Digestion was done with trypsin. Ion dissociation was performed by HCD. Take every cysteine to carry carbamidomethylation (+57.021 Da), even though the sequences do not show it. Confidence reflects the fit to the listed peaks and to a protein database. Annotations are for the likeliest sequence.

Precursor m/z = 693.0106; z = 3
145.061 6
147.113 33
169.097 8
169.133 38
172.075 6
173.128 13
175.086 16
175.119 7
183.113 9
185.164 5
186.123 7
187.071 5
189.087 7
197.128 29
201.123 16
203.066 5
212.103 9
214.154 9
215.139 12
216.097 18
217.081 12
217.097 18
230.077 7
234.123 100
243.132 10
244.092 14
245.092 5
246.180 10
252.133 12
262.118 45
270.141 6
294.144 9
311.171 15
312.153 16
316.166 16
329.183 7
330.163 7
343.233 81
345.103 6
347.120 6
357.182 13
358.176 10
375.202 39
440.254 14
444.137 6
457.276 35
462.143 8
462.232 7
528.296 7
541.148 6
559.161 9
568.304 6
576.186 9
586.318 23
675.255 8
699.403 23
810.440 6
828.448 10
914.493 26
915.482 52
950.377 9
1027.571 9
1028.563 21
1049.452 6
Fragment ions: 145.061 [internal-SG]; 147.113 [y1]; 169.133 [internal-PV-CO]; 173.128 [internal-LS-CO]; 183.113 [internal-LS-H2O]; 189.087 [internal-SQ(deam)-CO]; 197.128 [internal-PV]; 201.123 [internal-LS]; 203.066 [internal-SD]; 212.103 [internal-NP]; 215.139 [internal-Q(deam)I-CO]; 216.097 [internal-EN-CO]; 217.081 [internal-SQ(deam)]; 230.077 [internal-DN]; 234.123 [a2]; 243.132 [internal-Q(deam)I]; 244.092 [internal-EN]; 245.092 [b2-NH3]; 246.180 [y2]; 262.118 [b2]; 311.171 [internal-NPV]; 312.153 [internal-ISQ(deam)-H2O]; 330.163 [internal-ISQ(deam)]; 343.233 [y3]; 345.103 [internal-DDN]; 347.120 [internal-SGSD]; 358.176 [b3-NH3]; 375.202 [b3]; 440.254 [y4-NH3]; 457.276 [y4]; 462.232 [b4]; 568.304 [y5-H2O]; 586.318 [y5]; 699.403 [y6]; 810.440 [y7-H2O]; 828.448 [y7]; 915.482 [y8]; 950.377 [b9]; 1028.563 [y9]; 1049.452 [b10]
Peptide matches:
1. NFLSGSDDNVISQ(deam)IENPVK, probability 0.95
Calculated mass: 2076.0011 Da
Bond coverage: 13 of 18
Observed mass: 2076.010 Da